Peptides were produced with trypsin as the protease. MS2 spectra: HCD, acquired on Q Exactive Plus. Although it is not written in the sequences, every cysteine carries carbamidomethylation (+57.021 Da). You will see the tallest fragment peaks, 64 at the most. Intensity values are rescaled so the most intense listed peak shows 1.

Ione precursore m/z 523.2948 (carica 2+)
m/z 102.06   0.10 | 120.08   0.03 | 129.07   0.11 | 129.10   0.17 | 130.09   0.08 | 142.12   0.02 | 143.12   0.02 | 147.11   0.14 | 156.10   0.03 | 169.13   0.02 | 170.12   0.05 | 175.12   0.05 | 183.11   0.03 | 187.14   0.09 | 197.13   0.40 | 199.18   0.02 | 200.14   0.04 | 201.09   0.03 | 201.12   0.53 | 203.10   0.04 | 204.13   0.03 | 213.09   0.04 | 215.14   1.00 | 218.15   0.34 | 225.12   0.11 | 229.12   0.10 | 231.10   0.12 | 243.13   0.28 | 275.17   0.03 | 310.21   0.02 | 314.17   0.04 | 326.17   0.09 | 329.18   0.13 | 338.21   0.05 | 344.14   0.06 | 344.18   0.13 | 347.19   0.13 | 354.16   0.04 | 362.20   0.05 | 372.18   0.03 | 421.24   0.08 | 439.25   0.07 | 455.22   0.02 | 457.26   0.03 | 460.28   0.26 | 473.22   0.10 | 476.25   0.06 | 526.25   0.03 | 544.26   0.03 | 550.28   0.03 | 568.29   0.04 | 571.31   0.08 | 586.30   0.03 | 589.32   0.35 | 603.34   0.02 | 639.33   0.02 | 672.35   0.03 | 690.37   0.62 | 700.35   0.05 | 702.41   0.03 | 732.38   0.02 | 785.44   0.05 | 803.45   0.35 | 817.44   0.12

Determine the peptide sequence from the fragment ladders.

Precursor m/z 523.2948 at 2+ works out to 1044.575 Da neutral mass.

Start at 19.018 (water plus a proton) and follow the y series from the C-terminus:
y1 147.11: +128.09 = K
y2 218.15: +71.04 = A
y3 347.19: +129.04 = E
y4 460.28: +113.09 = L/I
y5 589.32: +129.04 = E
y6 690.37: +101.05 = T
y7 803.45: +113.08 = L/I
Mass difference, last y ion to MH+: 242.13 = possibly E + L/I, or K + N

b series, read from the N-terminus, starting from a proton (1.007):
b2 243.13: +242.12 = possibly E + L/I, or K + N
b4 457.26: +214.13 = possibly L/I + T
b5 586.30: +129.04 = E

Together the steps give [gap 242.12]LTELEAK, with each open stretch written as its mass. L stands for leucine or isoleucine, which have the same mass.

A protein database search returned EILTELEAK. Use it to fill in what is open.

242.12 = EI (calculated 242.127)
Total: 1044.570 Da calculated, 1044.575 Da from the precursor.

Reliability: very strong
Assigned peaks: y1 (147.11); y2 (218.15); y3 (347.19); y4 (460.28); y5 (589.32); y6 (690.37); y7 (803.45); b2 (243.13); b4 (457.26); b5 (586.30); y1-H2O (129.10); y1-NH3 (130.09); y2-H2O (200.14); y2-NH3 (201.12); y3-H2O (329.18); y5-H2O (571.31); y6-H2O (672.35); y7-H2O (785.44); b2-H2O (225.12); b3-H2O (338.21); b4-H2O (439.25); b5-H2O (568.29); a1 (102.06); a2 (215.14); int EA (201.09); int TE-CO (203.10); int TE-H2O (213.09); int TE (231.10); int LEA (314.17); int LTE-H2O (326.17); int LTE (344.18); int ELE-H2O (354.16); int ELE (372.18); int TELE (473.22)
Probable co-eluting peptide: DIDILNSAGK (2+, m/z 523.28): y2 (204.13); b2 (229.12); y3 (275.17); b3 (344.14); y4 (362.20); y5 (476.25); y7 (702.41); y8 (817.44)